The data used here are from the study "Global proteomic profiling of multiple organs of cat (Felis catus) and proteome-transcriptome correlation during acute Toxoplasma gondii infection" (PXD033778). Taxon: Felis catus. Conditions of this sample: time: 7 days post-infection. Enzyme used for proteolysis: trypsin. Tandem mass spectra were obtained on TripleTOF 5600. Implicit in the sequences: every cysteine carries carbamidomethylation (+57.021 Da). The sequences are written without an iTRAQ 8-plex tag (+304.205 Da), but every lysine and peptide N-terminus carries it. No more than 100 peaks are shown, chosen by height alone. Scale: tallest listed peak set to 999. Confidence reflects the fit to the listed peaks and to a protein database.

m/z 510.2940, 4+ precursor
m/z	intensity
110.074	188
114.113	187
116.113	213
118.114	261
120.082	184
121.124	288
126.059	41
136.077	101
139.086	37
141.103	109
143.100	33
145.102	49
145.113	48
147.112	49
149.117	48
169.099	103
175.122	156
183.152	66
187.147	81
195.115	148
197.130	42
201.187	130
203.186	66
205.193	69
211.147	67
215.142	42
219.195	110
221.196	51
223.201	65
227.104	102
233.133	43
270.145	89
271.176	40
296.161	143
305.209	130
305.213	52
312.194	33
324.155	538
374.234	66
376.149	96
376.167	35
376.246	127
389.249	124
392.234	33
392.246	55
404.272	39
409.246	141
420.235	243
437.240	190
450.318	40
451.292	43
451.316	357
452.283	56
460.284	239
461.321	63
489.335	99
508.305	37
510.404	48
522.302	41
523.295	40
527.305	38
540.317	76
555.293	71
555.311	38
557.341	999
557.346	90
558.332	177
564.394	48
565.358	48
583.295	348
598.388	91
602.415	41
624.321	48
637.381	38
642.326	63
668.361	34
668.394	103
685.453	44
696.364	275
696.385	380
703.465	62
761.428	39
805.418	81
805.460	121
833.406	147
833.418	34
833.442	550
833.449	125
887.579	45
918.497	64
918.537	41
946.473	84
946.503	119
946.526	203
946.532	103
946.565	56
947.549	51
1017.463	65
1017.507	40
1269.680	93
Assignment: DYLHLPPEIVPATLR (99%)
Modified residues: only the fixed ones
Molecular formula: C88[13C]7H152N23[15N]O25
Monoisotopic mass: 2037.1566 Da
Error: -4.7 ppm
Explained intensity: 48%
Bond coverage: 11 of 14
Species: Felis catus
Precursor neutral mass: 2037.147 Da
Order not fixed by the main ion series: P7-E8, I9-V10, T13-L14
Fragment ions: 557.341 is y5; 833.442 is b4; 324.155 is int(PPE); 696.385 is b3; 583.295 is b2; 118.114 is tag reporter; 420.235 is b1; 460.284 is y4; 116.113 is tag reporter; 437.240 is int(LPPE); 110.074 is imm(H); 114.113 is tag reporter; 175.122 is y1; 376.246 is y7-H2O 2+; 389.249 is y3; 668.394 is a3; 946.532 is b5; 136.077 is imm(Y); 1269.680 is b8; 270.145 is int(PAT); 540.317 is y14 3+; 392.246 is a1; 305.213 is intact tag; 522.302 is b6 2+; 918.537 is a5; 271.176 is y2-NH3; 555.311 is a2